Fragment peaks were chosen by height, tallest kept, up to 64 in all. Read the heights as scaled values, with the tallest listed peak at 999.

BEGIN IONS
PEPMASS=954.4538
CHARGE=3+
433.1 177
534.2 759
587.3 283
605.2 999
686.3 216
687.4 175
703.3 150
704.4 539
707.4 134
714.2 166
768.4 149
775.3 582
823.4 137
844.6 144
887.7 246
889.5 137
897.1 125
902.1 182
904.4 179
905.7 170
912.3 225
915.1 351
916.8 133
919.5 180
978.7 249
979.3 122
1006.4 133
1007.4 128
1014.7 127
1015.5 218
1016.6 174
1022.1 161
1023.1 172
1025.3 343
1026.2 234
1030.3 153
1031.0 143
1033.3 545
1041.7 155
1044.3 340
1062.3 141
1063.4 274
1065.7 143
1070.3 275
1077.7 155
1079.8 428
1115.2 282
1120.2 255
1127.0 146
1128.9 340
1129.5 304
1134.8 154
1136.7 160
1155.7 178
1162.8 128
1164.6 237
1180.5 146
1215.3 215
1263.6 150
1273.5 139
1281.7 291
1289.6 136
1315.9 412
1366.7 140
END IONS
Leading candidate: LDSEASAHTLPEDTLTFEEAVATNSGR 99%
Modifications: none
Chemical formula: C120H189N33O48
Precursor error: +1.2 ppm
Share of listed intensity explained: 56%
Protein: Voltage-dependent N-type calcium channel subunit alpha-1B (Cacna1b, O55017)
Species: Mus musculus
Order taken from the database: L1-S3, E4-T9, P11-D13, T14-L15, N24-S25, G26-R27
What each peak is:
- 605.2: y6
- 534.2: y5
- 775.3: y8
- 1033.3: y10
- 704.4: y7
- 1079.8: b20(2+)
- 1315.9: b25(2+)
- 915.1: b17(2+)
- 1025.3: b10
- 1128.9: b21(2+)
- 1044.3: b19(2+)
- 1281.7: y12
- 587.3: y6-18
- 1120.2: b21-18(2+)
- 1164.6: b22(2+) or y22-18(2+)
- 912.3: b9
- 686.3: y7-18
- 1215.3: b23(2+)
- 904.4: y9
- 1155.7: b22-18(2+)
- 433.1: y4
- 1180.5: y11
- 1366.7: b13
- 1273.5: y24(2+)
- 979.3: b18(2+)

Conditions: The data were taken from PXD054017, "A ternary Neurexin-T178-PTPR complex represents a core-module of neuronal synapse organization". Organisms in this study: Mus musculus and Rattus norvegicus. Experimental condition: material: brain membrane fraction; treatment: affinity purification with anti-NRX1A; method: Orbitrap Elite, CID top10. Peptides were generated by digestion with trypsin. Fragment masses are of low resolution, good to about 0.5 m/z.